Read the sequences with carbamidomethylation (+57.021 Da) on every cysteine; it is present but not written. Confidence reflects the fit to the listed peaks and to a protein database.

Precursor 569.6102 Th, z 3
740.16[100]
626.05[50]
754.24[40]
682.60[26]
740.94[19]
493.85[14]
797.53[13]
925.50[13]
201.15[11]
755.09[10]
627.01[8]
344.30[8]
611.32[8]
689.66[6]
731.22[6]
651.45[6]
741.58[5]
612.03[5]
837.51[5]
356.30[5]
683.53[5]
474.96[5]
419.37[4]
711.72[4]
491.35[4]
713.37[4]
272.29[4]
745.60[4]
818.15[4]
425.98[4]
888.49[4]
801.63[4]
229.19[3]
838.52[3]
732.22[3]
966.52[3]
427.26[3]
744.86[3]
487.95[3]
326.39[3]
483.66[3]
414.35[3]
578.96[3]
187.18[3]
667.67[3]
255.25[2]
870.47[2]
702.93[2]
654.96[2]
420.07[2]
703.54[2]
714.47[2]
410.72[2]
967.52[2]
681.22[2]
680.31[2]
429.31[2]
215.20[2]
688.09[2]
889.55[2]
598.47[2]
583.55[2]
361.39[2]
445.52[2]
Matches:
* DLDIFHEWHNQPR | 0.90
PTMs: none; Molecular formula: C77H107N23O22; Calculated monoisotopic mass: 1705.7961 Da; Cleavages seen: 7 of 12; Order taken from the database: D1-L2, F5-H6, H9-Q11, P12-R13
Annotated peaks:
740.16[100] (y11++)
626.05[50] (y9++)
754.24[40] (unassigned)
682.60[26] (y10++)
740.94[19] (unassigned)
493.85[14] (y11+++)
797.53[13] (unassigned)
925.50[13] (unassigned)
201.15[11] (unassigned)
755.09[10] (unassigned)
627.01[8] (unassigned)
344.30[8] (b3+)
611.32[8] (unassigned)
689.66[6] (unassigned)
731.22[6] (unassigned)
651.45[6] (y5+)
741.58[5] (b6+)
612.03[5] (unassigned)
837.51[5] (y6+)
356.30[5] (unassigned)
683.53[5] (unassigned)
474.96[5] (unassigned)
419.37[4] (y6++)
711.72[4] (unassigned)
491.35[4] (unassigned)
713.37[4] (unassigned)
272.29[4] (y2+)
745.60[4] (unassigned)
818.15[4] (unassigned)
425.98[4] (unassigned)
888.49[4] (unassigned)
801.63[4] (unassigned)
229.19[3] (b2+)
838.52[3] (y6+ iso1)
732.22[3] (unassigned)
966.52[3] (y7+)
427.26[3] (unassigned)
744.86[3] (unassigned)
487.95[3] (unassigned)
326.39[3] (unassigned)
483.66[3] (unassigned)
414.35[3] (unassigned)
578.96[3] (unassigned)
187.18[3] (unassigned)
667.67[3] (unassigned)
255.25[2] (unassigned)
870.47[2] (b7+)
702.93[2] (unassigned)
654.96[2] (unassigned)
420.07[2] (unassigned)
703.54[2] (unassigned)
714.47[2] (unassigned)
410.72[2] (unassigned)
967.52[2] (y7+ iso1)
681.22[2] (unassigned)
680.31[2] (unassigned)
429.31[2] (unassigned)
215.20[2] (unassigned)
688.09[2] (unassigned)
889.55[2] (unassigned)
598.47[2] (unassigned)
583.55[2] (unassigned)
361.39[2] (unassigned)
445.52[2] (unassigned)

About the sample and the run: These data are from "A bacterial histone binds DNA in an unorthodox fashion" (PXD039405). Proteins were subjected to digestion with trypsin. Ion dissociation was performed by CID. Fragment masses are of low resolution, good to about 0.5 m/z.